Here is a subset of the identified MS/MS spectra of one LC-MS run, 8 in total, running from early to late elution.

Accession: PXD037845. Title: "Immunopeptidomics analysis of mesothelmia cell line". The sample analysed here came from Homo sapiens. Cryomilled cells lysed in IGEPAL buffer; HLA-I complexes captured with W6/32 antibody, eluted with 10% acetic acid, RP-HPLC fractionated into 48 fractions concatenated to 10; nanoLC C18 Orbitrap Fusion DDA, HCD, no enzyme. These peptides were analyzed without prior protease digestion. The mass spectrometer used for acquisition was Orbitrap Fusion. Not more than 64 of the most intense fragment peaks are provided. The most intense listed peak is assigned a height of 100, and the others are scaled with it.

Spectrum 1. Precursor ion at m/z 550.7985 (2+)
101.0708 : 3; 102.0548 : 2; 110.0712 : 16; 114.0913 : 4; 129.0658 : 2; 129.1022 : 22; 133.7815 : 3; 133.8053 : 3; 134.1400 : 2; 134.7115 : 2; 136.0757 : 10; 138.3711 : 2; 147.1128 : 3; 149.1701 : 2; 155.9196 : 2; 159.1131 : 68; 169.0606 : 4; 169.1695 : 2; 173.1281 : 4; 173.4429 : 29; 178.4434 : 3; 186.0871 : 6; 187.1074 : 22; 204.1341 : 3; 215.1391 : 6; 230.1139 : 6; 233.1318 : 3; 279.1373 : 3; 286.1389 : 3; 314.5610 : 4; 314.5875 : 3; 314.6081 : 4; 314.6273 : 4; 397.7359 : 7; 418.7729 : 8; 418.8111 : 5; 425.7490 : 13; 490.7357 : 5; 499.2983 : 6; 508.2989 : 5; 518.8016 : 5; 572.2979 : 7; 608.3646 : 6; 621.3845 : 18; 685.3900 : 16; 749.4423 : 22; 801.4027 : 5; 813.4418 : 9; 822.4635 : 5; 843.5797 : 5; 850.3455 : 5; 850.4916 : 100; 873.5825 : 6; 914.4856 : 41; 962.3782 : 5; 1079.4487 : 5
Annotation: 279.1373 y(2) +M(ox)L, 572.2979 y(4) +RH, 813.4418 y(6) +QL, 914.4856 y(7) +T, 187.1074 b(2) +SV, 685.3900 b(6), 822.4635 b(7) +H, 114.0913 y(1)-H2O, 215.1391 y(2)-CH4SO, 508.2989 y(4)-CH4SO, 621.3845 y(5)-CH4SO, 749.4423 y(6)-CH4SO, 850.4916 y(7)-CH4SO, 159.1131 a(2), 518.8016 prec-CH4SO++, 499.2983 internal TQLR, 101.0708 Imm-Q, 110.0712 Imm-H
Likeliest peptide: SVTQLRHM(ox)L
Posterior probability: 99%
Other candidates: n/a
Error: +1.5 ppm; Order not shown by the fragments: S1-V2, Q4-L5, M8-L9

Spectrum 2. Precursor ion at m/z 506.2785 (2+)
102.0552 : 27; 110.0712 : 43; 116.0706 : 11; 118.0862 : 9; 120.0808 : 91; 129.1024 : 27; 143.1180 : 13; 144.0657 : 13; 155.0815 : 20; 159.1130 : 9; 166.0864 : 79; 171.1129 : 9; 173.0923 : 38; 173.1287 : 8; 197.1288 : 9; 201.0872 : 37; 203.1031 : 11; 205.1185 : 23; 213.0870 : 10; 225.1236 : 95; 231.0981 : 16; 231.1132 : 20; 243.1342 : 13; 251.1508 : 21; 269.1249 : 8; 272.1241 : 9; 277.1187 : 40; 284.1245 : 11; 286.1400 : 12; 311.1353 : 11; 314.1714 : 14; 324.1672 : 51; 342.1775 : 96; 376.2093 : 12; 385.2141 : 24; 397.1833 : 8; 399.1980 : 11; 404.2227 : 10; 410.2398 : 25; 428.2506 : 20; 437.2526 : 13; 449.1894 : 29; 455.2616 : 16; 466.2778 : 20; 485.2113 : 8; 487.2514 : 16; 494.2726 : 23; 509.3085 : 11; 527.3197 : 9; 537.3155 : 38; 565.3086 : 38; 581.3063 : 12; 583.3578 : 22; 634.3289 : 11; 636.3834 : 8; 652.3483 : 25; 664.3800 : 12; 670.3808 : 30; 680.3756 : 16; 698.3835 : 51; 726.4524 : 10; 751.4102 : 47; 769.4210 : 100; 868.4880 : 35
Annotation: 118.0862 y(1) +V, 205.1185 y(2) +S, 342.1775 y(3) +H, 455.2616 y(4) +L, 769.4210 y(8), 385.2141 y(8)++, 243.1342 b(2) +LE, 670.3808 b(7), 404.2227 b(8)++ +H, 324.1672 y(3)-H2O, 437.2526 y(4)-H2O, 494.2726 y(5)-H2O, 664.3800 y(7)-H2O, 751.4102 y(8)-H2O, 376.2093 y(8)-H2O++, 225.1236 b(2)-H2O, 102.0552 Imm-E, 110.0712 Imm-H
Likeliest peptide: LESLGGLHSV
Posterior probability: 98%
Other candidates: n/a
Error: +2.8 ppm; Order not shown by the fragments: L1-E2, S3-G6

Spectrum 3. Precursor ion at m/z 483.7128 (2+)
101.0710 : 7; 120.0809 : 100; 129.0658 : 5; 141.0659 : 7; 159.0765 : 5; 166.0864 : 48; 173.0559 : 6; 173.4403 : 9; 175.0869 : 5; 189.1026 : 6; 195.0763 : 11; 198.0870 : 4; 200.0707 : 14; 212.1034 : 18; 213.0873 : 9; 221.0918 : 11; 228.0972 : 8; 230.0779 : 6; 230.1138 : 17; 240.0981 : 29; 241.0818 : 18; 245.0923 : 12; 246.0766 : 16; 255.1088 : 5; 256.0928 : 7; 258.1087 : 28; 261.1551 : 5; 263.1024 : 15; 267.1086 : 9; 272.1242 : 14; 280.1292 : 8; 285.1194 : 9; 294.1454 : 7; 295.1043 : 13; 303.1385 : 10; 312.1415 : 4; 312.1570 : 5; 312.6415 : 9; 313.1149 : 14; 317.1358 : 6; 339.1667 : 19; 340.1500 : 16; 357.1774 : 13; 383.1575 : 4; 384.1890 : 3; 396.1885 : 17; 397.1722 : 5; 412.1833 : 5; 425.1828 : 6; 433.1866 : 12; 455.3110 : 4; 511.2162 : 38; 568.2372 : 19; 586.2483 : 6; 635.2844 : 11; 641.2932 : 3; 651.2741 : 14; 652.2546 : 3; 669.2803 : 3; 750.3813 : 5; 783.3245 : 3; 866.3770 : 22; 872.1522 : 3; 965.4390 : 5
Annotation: 166.0864 y(1) +F, 280.1292 y(2) +N, 258.1087 b(2) +QE, 357.1774 b(3) +V, 586.2483 b(6) +GDG, 263.1024 y(2)-NH3, 240.0981 b(2)-H2O, 241.0818 b(2)-NH3, 339.1667 b(3)-H2O, 340.1500 b(3)-NH3, 396.1885 b(4)-H2O, 397.1722 b(4)-NH3, 511.2162 b(5)-H2O, 568.2372 b(6)-H2O, 669.2803 b(7)-H2O, 783.3245 b(8)-H2O, 101.0710 a(1), 230.1138 a(2), 141.0659 internal GT-H2O, 159.0765 internal GT, 173.0559 internal GD, 230.0779 internal GDG, 272.1242 internal VGD, 120.0809 Imm-F
Likeliest peptide: QEVGDGTNF
Posterior probability: 99%
Other candidates: n/a
Error: +2.1 ppm; Order not shown by the fragments: Q1-E2, G4-G6

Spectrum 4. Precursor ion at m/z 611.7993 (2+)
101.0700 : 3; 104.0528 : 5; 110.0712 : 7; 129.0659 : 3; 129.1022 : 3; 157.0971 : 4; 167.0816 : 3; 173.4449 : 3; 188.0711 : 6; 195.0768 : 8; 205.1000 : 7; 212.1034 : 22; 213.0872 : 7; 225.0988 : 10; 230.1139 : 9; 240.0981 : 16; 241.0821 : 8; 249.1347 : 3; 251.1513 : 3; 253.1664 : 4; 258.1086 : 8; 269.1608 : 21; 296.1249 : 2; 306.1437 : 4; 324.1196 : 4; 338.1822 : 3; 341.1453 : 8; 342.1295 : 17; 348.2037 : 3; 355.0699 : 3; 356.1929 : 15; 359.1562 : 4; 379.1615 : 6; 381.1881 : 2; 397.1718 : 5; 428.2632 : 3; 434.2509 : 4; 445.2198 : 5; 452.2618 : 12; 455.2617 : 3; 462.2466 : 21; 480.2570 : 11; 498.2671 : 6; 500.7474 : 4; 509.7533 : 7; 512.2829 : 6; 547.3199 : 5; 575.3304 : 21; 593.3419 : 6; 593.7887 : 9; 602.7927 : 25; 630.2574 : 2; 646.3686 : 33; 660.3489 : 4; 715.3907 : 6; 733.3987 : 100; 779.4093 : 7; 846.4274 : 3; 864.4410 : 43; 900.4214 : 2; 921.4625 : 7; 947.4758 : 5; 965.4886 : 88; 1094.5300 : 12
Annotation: 205.1000 y(1) +W, 306.1437 y(2) +T, 462.2466 y(3) +R, 575.3304 y(4) +I, 646.3686 y(5) +A, 733.3987 y(6) +S, 864.4410 y(7) +M, 965.4886 y(8) +T, 1094.5300 y(9) +E, 258.1086 b(2) +QE, 359.1562 b(3) +T, 509.7533 b(9)++, 445.2198 y(3)-NH3, 715.3907 y(6)-H2O, 846.4274 y(7)-H2O, 947.4758 y(8)-H2O, 240.0981 b(2)-H2O, 241.0821 b(2)-NH3, 341.1453 b(3)-H2O, 342.1295 b(3)-NH3, 630.2574 b(6)-H2O, 900.4214 b(8)-NH3, 500.7474 b(9)-H2O++, 101.0700 a(1), 230.1139 a(2), 602.7927 prec-H2O++, 428.2632 internal SAIR, 104.0528 Imm-M
Likeliest peptide: QETMSAIRTW
Posterior probability: 99%
Other candidates: n/a
Error: +2.3 ppm; Order not shown by the fragments: none

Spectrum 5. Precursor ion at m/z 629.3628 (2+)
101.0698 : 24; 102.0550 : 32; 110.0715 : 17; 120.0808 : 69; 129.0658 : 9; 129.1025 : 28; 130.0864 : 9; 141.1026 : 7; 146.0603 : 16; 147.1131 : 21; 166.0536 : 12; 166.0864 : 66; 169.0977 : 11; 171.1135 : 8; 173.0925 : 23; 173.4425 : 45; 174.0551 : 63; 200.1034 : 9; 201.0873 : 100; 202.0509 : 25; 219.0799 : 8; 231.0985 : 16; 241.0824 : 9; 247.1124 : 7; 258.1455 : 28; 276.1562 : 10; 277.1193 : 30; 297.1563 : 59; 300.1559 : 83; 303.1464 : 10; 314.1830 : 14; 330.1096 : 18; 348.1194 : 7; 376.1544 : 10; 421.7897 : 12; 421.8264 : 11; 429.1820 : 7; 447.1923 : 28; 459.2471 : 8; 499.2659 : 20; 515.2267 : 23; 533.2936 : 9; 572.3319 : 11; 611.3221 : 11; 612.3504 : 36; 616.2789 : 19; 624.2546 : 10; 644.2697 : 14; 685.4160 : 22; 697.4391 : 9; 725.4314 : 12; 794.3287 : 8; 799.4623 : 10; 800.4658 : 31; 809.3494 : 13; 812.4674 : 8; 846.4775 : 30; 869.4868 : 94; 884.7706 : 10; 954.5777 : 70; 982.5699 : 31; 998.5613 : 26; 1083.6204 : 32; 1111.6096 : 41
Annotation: 147.1131 y(1) +K, 276.1562 y(2) +E, 533.2936 y(5) +SGI, 499.2659 b(4), 612.3504 b(5) +I, 725.4314 b(6) +L, 812.4674 b(7) +S, 869.4868 b(8) +G, 982.5699 b(9) +I, 1111.6096 b(10) +E, 129.1025 y(1)-H2O, 130.0864 y(1)-NH3, 258.1455 y(2)-H2O, 697.4391 a(6), 954.5777 a(9), 1083.6204 a(10), 300.1559 internal GIE, 101.0698 Imm-Q, 102.0550 Imm-E
Likeliest peptide: RVQDILSGIEK
Posterior probability: 99%
Other candidates: n/a
Error: +1.7 ppm; Order not shown by the fragments: R1-D4
Another precursor seems to contribute: EEAQNLIRHF/2 at m/z 628.82, with 166.0864 y(1), 303.1464 y(2), 459.2471 y(3), 572.3319 y(4), 685.4160 y(5), 799.4623 y(6), 998.5613 y(8)

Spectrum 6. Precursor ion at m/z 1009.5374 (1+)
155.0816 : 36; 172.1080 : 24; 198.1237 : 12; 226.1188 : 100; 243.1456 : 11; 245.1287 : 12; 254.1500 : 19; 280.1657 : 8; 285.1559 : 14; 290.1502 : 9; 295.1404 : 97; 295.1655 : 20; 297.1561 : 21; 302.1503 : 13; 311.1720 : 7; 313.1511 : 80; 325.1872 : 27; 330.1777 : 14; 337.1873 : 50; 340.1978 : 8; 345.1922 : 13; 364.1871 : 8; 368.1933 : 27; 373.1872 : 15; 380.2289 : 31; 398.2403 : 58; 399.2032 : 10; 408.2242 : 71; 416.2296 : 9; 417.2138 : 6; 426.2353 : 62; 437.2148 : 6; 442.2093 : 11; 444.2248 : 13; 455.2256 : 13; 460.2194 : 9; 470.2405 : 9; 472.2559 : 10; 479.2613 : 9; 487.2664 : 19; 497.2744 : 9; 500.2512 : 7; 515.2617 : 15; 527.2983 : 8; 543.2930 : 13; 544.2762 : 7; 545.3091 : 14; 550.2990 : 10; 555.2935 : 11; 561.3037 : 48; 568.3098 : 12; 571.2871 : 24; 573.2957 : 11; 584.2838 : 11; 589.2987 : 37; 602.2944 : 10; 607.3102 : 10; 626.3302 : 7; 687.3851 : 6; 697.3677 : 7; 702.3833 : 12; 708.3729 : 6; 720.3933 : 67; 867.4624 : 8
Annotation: 295.1655 y(2) +YL, 720.3933 y(7), 867.4624 y(8) +F, 290.1502 b(3) +AAF, 444.2248 b(5) +PG, 515.2617 b(6) +A, 602.2944 b(7) +S, 702.3833 y(7)-H2O, 584.2838 b(7)-H2O, 697.3677 b(8)-H2O, 416.2296 a(5), 487.2664 a(6)
Likeliest peptide: AAFPGASLYL
Posterior probability: 90%
Other candidates: n/a
Error: +2.1 ppm; Order not shown by the fragments: P4-G5, Y9-L10

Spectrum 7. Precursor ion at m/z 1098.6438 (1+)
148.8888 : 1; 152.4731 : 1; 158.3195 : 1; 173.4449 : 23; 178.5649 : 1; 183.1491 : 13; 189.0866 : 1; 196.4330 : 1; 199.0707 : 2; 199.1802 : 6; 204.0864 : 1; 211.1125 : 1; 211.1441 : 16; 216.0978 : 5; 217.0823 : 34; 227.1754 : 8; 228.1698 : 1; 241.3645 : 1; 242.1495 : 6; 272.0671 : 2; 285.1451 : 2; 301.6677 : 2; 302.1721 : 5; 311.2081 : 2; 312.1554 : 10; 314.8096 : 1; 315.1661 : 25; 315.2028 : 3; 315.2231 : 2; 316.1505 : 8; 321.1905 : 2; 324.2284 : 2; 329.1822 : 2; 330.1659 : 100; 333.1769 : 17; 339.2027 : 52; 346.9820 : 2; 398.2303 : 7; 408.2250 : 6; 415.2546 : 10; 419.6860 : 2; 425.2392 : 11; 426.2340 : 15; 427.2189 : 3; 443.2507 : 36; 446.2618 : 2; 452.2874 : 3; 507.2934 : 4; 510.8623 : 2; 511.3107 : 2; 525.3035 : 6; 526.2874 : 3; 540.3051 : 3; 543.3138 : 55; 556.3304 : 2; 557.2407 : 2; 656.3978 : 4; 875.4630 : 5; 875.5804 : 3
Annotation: 333.1769 y(3) +QSV, 446.2618 y(4) +L, 543.3138 y(5) +P, 656.3978 y(6) +I, 217.0823 b(2) +SE, 330.1659 b(3) +I, 443.2507 b(4) +L, 556.3304 b(5) +I, 315.1661 y(3)-H2O, 525.3035 y(5)-H2O, 526.2874 y(5)-NH3, 189.0866 a(2), 302.1721 a(3), 415.2546 a(4), 183.1491 internal IP-CO, 199.1802 internal IL-CO, 211.1441 internal IP, 216.0978 internal QS, 227.1754 internal IL, 242.1495 internal LQ, 324.2284 internal LIP, 329.1822 internal LQS, 339.2027 internal PLQ, 426.2340 internal PLQS, 452.2874 internal IPLQ
Likeliest peptide: SEILIPLQSV
Posterior probability: 99%
Other candidates: n/a
Error: +3.0 ppm; Order not shown by the fragments: S1-E2, Q8-V10

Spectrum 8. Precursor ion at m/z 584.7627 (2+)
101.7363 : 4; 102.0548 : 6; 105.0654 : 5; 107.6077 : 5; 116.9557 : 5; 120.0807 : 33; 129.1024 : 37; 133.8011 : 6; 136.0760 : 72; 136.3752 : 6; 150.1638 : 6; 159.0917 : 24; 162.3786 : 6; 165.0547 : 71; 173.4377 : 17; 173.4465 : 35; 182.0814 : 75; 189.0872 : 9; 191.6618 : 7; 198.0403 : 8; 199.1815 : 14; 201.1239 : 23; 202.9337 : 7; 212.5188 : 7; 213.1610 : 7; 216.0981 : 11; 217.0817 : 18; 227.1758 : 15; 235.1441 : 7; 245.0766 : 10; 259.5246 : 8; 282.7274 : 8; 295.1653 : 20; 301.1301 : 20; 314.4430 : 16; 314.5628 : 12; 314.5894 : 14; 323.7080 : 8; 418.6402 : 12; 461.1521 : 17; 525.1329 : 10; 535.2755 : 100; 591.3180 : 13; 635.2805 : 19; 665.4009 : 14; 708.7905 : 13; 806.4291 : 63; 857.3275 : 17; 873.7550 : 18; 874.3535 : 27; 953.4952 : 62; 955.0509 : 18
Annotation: 182.0814 y(1) +Y, 295.1653 y(2) +L, 217.0817 b(2) +SE, 461.1521 b(4) +DE, 874.3535 b(7) +WNL, 857.3275 b(7)-NH3, 189.0872 a(2), 102.0548 Imm-E, 136.0760 Imm-Y, 159.0917 Imm-W
Likeliest peptide: SEDEWNLLY
Posterior probability: 95%
Other candidates: n/a
Error: +2.1 ppm; Order not shown by the fragments: S1-E2, D3-E4, W5-L7